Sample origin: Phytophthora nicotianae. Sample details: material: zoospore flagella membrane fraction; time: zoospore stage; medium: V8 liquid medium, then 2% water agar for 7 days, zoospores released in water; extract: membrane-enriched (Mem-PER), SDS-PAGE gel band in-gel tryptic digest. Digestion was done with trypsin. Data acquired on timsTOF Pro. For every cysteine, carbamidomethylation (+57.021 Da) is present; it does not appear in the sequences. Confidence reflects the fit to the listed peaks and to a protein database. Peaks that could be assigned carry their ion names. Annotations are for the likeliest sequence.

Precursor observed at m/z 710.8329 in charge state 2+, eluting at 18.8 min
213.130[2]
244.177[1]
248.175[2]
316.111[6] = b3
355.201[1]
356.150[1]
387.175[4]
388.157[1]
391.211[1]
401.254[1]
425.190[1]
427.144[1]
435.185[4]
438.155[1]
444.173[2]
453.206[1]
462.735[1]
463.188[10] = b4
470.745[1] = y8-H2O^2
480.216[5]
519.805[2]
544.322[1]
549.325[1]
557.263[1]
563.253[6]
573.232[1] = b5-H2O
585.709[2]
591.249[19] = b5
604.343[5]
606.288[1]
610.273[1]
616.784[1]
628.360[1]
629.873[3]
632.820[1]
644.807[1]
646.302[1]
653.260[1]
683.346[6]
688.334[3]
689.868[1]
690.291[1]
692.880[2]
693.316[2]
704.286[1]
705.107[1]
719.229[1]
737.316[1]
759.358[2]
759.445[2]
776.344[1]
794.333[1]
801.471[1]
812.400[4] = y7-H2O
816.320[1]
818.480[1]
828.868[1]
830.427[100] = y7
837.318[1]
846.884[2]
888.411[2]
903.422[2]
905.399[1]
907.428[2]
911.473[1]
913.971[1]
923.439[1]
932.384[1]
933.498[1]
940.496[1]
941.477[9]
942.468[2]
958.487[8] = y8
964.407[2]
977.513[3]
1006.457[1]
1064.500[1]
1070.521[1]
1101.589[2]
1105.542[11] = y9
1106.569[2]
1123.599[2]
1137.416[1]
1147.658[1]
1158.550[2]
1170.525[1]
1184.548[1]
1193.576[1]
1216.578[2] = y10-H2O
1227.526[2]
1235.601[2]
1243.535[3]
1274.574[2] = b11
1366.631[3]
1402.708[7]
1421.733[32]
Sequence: GEEFQPEDTLQK
Certainty: high
Error: -0.4 ppm
Explained intensity: 46%
Cleavages seen: 4 of 11